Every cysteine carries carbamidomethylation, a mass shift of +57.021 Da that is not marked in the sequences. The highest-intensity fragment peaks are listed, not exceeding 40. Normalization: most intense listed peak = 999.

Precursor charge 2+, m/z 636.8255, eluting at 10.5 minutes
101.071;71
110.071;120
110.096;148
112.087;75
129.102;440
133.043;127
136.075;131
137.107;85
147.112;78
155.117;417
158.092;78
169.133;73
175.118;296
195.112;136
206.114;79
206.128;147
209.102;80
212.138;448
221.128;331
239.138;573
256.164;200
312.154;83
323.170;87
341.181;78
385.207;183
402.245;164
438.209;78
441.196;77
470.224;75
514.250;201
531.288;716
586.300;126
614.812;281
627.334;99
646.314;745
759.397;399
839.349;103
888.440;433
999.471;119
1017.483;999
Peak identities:
- 112.087: imm(R-NH3)
- 155.117: a2
- 158.092: y1-NH3
- 175.118: y1
- 312.154: b3
- 514.250: b5
- 531.288: y4
- 627.334: b6
- 646.314: y5
- 759.397: y6
Leading candidate: (+26.02)-VGETTIDLENR
Chance of being right: 85%
Next best: something else (15%)
PTMs: an acetaldehyde adduct on the N-terminus
Precursor mass error: +0.6 ppm
Share of listed intensity explained: 34%
Backbone bonds with an ion: 5 of 10
Taxon: Mus musculus

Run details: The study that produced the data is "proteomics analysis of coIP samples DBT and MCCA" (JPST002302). Organism: Mus musculus. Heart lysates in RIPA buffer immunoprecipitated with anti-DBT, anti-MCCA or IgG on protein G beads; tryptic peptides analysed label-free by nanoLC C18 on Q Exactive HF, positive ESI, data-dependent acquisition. Conditions of this sample: treatment: anti-MCCA antibody pull-down. Digestion was done with trypsin. Dissociation method: HCD.